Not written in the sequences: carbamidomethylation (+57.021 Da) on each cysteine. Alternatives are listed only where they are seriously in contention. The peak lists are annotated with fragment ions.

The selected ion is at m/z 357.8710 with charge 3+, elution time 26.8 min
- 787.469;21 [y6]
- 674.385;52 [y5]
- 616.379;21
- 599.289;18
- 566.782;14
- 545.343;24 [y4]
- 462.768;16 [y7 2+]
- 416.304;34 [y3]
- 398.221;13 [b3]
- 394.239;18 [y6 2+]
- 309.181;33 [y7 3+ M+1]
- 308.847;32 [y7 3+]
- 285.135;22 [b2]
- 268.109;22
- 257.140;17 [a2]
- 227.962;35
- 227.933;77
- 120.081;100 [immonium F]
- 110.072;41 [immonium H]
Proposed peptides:
1. FHLEELRK, firm, 99%
Molecular formula: C49H78N14O13; Calculated mass: 1070.5873 Da; Precursor mass error: +3.6 ppm; Intensity explained: 69%

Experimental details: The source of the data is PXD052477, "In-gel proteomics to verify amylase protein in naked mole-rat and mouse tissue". The study's record names Mus musculus and Heterocephalus glaber. Sample details: extract: in-gel tryptic digest. Proteolysis was carried out with trypsin. Spectra were recorded on Orbitrap Exploris 480 using HCD fragmentation.